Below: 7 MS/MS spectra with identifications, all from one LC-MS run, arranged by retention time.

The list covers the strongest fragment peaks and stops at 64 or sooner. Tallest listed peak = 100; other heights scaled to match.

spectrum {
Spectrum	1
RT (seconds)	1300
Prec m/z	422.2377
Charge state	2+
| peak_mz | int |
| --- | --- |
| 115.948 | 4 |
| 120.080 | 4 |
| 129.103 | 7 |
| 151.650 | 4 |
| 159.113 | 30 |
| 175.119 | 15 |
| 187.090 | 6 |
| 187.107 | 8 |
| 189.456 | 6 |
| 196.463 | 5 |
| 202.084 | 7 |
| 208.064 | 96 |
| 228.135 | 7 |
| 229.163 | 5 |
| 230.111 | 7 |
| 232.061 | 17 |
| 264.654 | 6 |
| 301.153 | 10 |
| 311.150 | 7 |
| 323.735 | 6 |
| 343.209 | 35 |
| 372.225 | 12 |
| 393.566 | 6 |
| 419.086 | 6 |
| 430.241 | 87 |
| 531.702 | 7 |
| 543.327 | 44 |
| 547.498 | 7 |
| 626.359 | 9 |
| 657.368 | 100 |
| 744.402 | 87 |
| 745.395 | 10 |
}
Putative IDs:
* VSNLSPAR - 0.99
Modifications: none; Elemental formula: C35H62N12O12; Stretches of unproven order: P6-A7
Matched peaks: 159.113: a2, 175.119: y1, 187.107: b2, 202.084: SN internal, 228.135: NL internal, 301.153: b3, 343.209: y3, 430.241: y4, 543.327: y5, 657.368: y6, 744.402: y7

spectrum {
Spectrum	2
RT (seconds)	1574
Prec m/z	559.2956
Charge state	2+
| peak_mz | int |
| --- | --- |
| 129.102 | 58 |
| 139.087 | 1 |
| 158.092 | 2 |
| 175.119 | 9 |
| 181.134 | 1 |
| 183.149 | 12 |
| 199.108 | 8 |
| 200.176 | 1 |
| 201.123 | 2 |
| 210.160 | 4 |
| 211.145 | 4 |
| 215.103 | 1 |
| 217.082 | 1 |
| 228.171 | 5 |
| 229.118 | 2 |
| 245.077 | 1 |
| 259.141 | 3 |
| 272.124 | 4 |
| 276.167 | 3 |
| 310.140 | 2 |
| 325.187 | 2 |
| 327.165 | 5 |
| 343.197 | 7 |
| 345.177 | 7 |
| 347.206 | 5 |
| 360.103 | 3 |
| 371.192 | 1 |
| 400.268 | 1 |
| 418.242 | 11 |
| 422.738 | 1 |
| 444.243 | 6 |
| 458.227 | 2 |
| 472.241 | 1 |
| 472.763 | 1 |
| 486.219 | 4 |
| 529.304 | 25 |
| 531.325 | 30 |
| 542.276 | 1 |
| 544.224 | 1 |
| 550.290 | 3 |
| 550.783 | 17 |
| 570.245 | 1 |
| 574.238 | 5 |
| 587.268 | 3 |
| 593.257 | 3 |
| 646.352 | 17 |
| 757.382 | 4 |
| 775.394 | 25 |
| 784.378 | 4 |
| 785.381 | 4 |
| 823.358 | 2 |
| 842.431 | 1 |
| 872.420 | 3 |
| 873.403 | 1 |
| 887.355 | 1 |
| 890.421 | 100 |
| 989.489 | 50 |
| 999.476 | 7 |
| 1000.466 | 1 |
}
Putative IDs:
* KVDEDLAATR - 0.99
Modifications: none; Elemental formula: C46H80N14O18; Stretches of unproven order: none
Matched peaks: 158.092: y1-NH3, 175.119: y1, 200.176: a2, 201.123: DL-CO internal, 210.160: b2-H2O, 211.145: b2-NH3, 215.103: VD internal, 217.082: DE-CO internal, 228.171: b2, 229.118: DL internal, 245.077: DE internal, 259.141: y2-NH3, 276.167: y2, 325.187: b3-H2O, 343.197: b3, 347.206: y3, 360.103: DED internal, 371.192: DLAA internal, 418.242: y4, 444.243: a4, 472.241: b4, 531.325: y5, 550.290: precursor-H2O²⁺, 550.783: precursor-NH3²⁺, 570.245: b5-NH3, 587.268: b5, 646.352: y6, 757.382: y7-H2O, 775.394: y7, 842.431: b8, 873.403: y8-NH3, 890.421: y8, 989.489: y9

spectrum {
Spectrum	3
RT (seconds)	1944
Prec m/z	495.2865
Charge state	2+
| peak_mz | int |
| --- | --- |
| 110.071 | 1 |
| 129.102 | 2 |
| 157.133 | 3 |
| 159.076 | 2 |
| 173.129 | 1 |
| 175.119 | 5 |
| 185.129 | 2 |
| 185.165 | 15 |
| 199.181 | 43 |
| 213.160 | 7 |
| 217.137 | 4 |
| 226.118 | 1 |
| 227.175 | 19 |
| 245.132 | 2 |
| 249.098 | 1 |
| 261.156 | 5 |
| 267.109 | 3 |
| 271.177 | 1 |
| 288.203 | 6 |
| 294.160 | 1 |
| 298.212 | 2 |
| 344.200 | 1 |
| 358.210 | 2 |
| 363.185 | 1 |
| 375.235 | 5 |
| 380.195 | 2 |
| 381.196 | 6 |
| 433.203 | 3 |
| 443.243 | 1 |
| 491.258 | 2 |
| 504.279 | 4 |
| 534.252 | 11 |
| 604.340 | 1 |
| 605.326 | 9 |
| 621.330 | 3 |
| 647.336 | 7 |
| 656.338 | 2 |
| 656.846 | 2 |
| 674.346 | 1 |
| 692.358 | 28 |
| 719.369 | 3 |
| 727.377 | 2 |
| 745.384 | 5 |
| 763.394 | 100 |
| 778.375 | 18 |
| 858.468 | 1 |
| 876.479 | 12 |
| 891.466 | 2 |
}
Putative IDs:
* LLASTESIR - 0.99
Modifications: none; Elemental formula: C42H76N12O15; Stretches of unproven order: none
Matched peaks: 157.133: LA-CO internal, 159.076: AS internal, 175.119: y1, 185.129: LA internal, 199.181: a2, 227.175: b2, 271.177: y2-NH3, 288.203: y2, 294.160: y5-H2O²⁺, 298.212: b3, 358.210: y3-NH3, 375.235: y3, 504.279: y4, 605.326: y5, 674.346: y6-H2O, 692.358: y6, 745.384: y7-H2O, 763.394: y7, 858.468: y8-H2O, 876.479: y8

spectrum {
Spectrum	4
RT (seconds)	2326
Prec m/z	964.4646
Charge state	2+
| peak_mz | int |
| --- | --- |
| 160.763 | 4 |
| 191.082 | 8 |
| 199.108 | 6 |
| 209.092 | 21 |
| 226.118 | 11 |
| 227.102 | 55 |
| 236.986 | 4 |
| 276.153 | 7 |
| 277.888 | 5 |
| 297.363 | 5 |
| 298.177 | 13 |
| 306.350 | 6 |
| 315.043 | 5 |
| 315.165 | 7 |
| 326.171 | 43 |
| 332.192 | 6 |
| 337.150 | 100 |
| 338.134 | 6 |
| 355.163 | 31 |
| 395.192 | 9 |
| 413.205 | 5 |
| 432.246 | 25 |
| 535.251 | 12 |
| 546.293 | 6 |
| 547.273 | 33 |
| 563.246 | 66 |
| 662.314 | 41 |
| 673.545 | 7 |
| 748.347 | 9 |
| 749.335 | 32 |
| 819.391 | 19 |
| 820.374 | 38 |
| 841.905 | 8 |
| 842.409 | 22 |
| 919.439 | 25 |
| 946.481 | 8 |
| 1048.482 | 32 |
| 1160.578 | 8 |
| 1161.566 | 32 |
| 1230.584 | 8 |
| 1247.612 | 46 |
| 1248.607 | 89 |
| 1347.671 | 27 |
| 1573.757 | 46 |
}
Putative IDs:
* EPQPEVSLEVASDN[+0.9840]GVEK - 0.99
Modifications: deamidation on N14; Elemental formula: C81H130N20O34; Stretches of unproven order: E1-P2, P4-E5, S12-D13, G15-V16, E17-K18
Matched peaks: 199.108: a2, 209.092: b2-H2O, 226.118: PQ internal, 227.102: b2, 276.153: y2, 326.171: PEV internal, 337.150: b3-H2O, 338.134: b3-NH3, 355.163: b3, 413.205: PEVS internal, 432.246: y4, 547.273: y5, 563.246: b5-H2O, 662.314: b6-H2O, 749.335: y7, 820.374: y8, 842.409: y16-H2O²⁺, 919.439: y9, 1048.482: y10, 1161.566: y11, 1230.584: y12-H2O, 1248.607: y12, 1347.671: y13, 1573.757: y15

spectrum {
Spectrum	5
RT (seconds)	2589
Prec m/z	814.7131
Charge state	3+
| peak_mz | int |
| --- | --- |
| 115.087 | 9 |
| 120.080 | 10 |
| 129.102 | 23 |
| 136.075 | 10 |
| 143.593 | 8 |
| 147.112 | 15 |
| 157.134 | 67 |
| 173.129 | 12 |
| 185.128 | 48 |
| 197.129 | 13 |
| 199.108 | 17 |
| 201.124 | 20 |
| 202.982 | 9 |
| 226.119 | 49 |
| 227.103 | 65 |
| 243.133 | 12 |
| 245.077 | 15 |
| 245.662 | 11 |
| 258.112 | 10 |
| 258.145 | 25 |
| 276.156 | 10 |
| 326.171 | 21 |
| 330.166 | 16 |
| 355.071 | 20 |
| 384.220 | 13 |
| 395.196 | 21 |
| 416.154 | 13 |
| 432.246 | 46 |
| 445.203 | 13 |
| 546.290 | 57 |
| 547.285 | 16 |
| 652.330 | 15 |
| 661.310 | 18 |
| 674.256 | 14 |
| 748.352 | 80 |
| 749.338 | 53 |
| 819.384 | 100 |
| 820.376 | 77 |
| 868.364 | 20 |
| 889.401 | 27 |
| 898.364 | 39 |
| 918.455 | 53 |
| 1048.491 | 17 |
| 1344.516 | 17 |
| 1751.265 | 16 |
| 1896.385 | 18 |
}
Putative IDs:
* [+43.0058]-LEDDEPQPEVSLEVASDNGVEK - 0.90
Modifications: carbamylation on the N-terminus; Elemental formula: C101H160N26O44; Stretches of unproven order: L1-E13, G19-V20
Matched peaks: 129.102: a1, 147.112: y1, 258.145: a2, 276.156: y2, 326.171: PEV internal, 330.166: SLE internal, 432.246: y4, 546.290: y5, 661.310: y6, 748.352: y7, 819.384: y8, 918.455: y9

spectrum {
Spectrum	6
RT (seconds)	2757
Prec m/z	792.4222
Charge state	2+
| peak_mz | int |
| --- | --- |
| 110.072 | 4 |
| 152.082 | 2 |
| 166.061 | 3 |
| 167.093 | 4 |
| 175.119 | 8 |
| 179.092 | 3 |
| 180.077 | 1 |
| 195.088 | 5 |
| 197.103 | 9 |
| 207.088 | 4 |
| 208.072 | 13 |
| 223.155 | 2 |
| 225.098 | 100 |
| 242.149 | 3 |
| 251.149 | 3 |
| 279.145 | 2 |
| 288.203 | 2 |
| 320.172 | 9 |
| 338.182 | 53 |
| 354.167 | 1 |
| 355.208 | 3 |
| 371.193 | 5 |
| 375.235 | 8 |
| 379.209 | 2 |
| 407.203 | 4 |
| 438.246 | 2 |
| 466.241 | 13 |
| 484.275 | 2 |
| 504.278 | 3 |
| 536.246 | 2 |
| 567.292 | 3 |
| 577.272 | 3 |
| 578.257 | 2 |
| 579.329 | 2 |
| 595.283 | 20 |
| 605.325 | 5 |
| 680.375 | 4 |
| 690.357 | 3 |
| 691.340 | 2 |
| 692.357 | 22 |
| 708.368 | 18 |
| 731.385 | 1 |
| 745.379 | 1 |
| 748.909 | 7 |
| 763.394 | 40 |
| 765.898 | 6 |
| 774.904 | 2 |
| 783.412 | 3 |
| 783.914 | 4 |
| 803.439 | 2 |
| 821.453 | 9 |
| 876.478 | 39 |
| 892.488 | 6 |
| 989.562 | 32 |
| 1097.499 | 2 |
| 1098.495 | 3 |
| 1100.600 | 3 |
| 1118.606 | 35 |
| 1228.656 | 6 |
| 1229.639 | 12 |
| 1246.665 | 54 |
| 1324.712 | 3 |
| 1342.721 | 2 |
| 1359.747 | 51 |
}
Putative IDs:
* SHLQELLASTESIR - 0.99
Modifications: none; Elemental formula: C67H114N20O24; Stretches of unproven order: none
Matched peaks: 110.072: imm. H, 175.119: y1, 197.103: a2, 207.088: b2-H2O, 223.155: HL-CO internal, 225.098: b2, 242.149: LQ internal, 251.149: HL internal, 288.203: y2, 320.172: b3-H2O, 338.182: b3, 371.193: LQE internal, 375.235: y3, 379.209: HLQ internal, 438.246: a4, 466.241: b4, 484.275: LQEL internal, 504.278: y4, 567.292: a5, 577.272: b5-H2O, 578.257: b5-NH3, 595.283: b5, 605.325: y5, 680.375: y12²⁺, 690.357: b6-H2O, 691.340: b6-NH3, 692.357: y6, 708.368: b6, 745.379: y7-H2O, 748.909: y13²⁺, 763.394: y7, 783.412: precursor-H2O²⁺, 783.914: precursor-NH3²⁺, 803.439: b7-H2O, 821.453: b7, 876.478: y8, 892.488: b8, 989.562: y9, 1100.600: y10-H2O, 1118.606: y10, 1228.656: y11-H2O, 1229.639: y11-NH3, 1246.665: y11, 1342.721: y12-NH3, 1359.747: y12

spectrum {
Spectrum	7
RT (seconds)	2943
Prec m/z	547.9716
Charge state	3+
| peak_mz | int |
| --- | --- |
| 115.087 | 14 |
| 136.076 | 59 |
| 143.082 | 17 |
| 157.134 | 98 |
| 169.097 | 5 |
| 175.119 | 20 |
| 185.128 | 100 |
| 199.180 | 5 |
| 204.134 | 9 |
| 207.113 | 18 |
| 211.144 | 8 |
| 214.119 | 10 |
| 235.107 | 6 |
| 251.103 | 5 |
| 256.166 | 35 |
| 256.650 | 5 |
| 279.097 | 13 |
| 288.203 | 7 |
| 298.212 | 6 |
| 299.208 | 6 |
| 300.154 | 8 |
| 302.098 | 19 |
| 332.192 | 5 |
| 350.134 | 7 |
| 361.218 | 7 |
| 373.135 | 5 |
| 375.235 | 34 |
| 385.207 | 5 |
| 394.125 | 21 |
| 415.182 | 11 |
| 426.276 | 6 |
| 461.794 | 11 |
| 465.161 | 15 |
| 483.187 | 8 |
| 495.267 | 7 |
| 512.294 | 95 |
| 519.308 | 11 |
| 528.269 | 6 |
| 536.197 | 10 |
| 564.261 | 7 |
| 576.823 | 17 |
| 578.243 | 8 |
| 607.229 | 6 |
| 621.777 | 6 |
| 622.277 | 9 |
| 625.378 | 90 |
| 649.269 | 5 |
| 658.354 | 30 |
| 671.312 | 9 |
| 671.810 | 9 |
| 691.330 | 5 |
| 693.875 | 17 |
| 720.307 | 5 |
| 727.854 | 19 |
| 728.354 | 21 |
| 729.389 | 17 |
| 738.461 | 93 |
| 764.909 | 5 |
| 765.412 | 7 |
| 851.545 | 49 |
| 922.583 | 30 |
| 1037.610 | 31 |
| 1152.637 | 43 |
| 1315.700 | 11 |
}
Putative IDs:
* LAAAYDDALLIHSLR - 0.99
Modifications: none; Elemental formula: C74H120N20O22; Stretches of unproven order: none
Matched peaks: 115.087: AA-CO internal, 136.076: imm. Y, 143.082: AA internal, 157.134: a2, 175.119: y1, 185.128: b2, 207.113: AY-CO internal, 214.119: AAA internal, 235.107: AY internal, 251.103: YD-CO internal, 256.166: b3, 256.650: y4²⁺, 279.097: YD internal, 288.203: y2, 298.212: ALL internal, 300.154: DAL internal, 302.098: DDA internal, 350.134: AYD internal, 361.218: y6-NH3²⁺, 375.235: y3, 394.125: YDD internal, 415.182: DDAL internal, 426.276: y7²⁺, 461.794: y8²⁺, 465.161: AYDD internal, 495.267: y4-NH3, 512.294: y4, 519.308: y9²⁺, 576.823: y10²⁺, 625.378: y5, 658.354: y11²⁺, 693.875: y12²⁺, 729.389: y13²⁺, 738.461: y6, 764.909: y14²⁺, 765.412: y14²⁺+i, 851.545: y7, 922.583: y8, 1037.610: y9, 1152.637: y10, 1315.700: y11

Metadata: Derived from Homo sapiens. Fragmentation = HCD.